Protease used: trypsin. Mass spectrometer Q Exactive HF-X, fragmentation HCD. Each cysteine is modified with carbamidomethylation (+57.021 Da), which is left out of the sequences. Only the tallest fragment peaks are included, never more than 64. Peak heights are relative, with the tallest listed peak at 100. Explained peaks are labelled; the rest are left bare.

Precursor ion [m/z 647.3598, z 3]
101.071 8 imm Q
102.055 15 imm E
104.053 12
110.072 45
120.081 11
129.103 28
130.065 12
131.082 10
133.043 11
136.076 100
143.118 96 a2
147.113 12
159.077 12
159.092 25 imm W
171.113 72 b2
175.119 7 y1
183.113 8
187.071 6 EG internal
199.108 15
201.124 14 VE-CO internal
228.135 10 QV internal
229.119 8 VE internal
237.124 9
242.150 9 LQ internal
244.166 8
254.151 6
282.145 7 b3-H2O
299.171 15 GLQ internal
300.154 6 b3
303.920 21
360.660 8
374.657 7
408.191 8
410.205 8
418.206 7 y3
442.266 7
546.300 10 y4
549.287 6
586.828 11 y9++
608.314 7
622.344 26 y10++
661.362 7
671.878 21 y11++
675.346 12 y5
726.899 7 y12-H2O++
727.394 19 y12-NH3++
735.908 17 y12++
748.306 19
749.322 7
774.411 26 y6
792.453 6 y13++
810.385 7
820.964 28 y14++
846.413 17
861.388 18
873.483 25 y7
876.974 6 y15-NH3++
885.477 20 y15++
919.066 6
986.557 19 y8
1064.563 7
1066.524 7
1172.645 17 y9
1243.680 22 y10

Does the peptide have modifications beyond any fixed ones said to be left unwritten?
Negative.

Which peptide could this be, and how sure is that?
GLEGLQVAWLVVEKNER (prob. 99%)
Likely co-fragmented peptide: TGDKWCIYPTYDYTHCLCDSIEHITHSLCTK/6 at m/z 646.62, with 147.113 y1 | 159.077 b2 | 408.191 y3 | 748.306 b6 | 846.413 y7 | 861.388 b7